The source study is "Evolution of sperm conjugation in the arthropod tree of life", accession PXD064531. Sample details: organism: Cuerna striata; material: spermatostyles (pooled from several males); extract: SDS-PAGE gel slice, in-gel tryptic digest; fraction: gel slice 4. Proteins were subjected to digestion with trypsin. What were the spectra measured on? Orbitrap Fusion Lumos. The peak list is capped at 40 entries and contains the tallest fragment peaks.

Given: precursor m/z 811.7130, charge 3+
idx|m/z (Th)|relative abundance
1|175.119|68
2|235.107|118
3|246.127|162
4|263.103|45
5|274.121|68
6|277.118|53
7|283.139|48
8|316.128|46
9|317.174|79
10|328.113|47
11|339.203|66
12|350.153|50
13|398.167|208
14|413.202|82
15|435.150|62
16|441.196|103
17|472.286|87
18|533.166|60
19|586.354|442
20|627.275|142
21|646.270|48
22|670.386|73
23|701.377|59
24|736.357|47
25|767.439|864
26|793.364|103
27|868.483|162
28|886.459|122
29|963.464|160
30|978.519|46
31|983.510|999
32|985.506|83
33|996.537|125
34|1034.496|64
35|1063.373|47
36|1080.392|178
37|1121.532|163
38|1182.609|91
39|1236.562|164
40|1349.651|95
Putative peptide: DFGDINC(+57.02)EELASVPGQDPLQTK (90%)
Formula: C103H161N27O39S | Theoretical neutral mass: 2432.1166 Da | Bond coverage: 7 of 21 | Source protein: Arginase (g.10893, A0A1B6FU74) | Observed mass: 2432.117 Da | Residues whose order the peaks leave open: D1-F2, G3-D4, I5-E9, L10-V13, G15-Q16, P18-K22
Ion assignments:
- 235.107: a2
- 263.103: b2
- 283.139: PGQ internal
- 339.203: PLQ internal
- 398.167: PGQD internal
- 435.150: b4
- 533.166: NC(+57.02)EE internal
- 586.354: y5
- 701.377: y6
- 886.459: y8
- 983.510: y9
- 1063.373: b9-NH3
- 1080.392: b9